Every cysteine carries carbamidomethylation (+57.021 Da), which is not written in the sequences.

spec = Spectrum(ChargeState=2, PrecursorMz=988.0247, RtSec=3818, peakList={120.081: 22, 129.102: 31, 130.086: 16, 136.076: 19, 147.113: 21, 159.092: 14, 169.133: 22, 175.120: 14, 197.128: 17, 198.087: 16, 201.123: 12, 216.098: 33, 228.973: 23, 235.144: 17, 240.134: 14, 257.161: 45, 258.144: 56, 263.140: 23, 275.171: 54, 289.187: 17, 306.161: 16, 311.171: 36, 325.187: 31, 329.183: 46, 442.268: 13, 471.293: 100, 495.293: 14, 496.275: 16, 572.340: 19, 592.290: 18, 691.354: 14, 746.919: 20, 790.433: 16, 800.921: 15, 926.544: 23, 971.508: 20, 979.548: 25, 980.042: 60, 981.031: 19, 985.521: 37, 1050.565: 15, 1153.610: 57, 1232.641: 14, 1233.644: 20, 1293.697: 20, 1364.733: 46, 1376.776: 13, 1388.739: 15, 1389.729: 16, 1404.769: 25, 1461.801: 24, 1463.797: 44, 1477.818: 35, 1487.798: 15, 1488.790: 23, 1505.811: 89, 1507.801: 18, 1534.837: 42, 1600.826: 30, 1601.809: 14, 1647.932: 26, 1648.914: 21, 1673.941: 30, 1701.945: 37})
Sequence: YVLPNGVNTNLVVTMNAR
Posterior probability: 75%
Competing matches: YVLPNGVNTNIVVTMNAR (confidence 15%)
Matched peaks for the leading candidate: 136.076 imm. Y, 175.120 y1, 235.144 a2, 263.140 b2, 592.290 y5, 691.354 y6, 790.433 y7, 1232.641 y11, 1233.644 y11 iso1, 1388.739 y13

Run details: Recorded for this sample: organism: Metallosphaera javensis; material: whole cells; treatment: none (host monoculture). Proteolysis was carried out with trypsin. Mass spectrometer: Orbitrap Exploris 480. Fragmentation method: HCD.